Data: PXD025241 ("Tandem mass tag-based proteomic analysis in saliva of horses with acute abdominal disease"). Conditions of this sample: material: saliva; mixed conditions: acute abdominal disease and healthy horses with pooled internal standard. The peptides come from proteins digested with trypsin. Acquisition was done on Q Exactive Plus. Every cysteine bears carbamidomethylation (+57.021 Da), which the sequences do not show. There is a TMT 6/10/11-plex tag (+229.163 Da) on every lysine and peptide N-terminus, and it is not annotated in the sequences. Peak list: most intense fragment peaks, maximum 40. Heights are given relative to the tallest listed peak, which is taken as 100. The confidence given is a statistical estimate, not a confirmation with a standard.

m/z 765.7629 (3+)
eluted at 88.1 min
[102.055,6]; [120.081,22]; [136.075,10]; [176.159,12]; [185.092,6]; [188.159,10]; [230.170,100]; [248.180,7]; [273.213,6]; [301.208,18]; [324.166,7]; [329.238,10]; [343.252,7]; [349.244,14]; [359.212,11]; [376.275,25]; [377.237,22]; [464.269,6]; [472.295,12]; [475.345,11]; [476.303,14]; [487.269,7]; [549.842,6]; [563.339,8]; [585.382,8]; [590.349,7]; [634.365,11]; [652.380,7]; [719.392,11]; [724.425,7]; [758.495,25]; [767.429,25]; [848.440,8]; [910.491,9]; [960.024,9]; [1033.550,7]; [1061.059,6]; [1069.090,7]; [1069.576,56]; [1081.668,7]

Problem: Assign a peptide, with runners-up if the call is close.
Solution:
1. FVNEETTFPSRPSVVK (confidence 99%)

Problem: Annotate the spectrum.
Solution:
ion	m/z
imm(E)	102.06
imm(F)	120.08
whole tag	230.17
a1	349.24
y1	376.28
b1	377.24
y2	475.35
b2	476.30
y8 2+	549.84
b3	590.35
b4	719.39
y11 2+	724.43
y5	758.50
b5	848.44
y14 2+	910.49
y15 2+	960.02

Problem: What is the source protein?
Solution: Polymeric immunoglobulin receptor (PIGR, A0A9L0T780), residues 444 to 459.

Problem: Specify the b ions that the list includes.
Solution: b1, b2, b3, b4 and b5.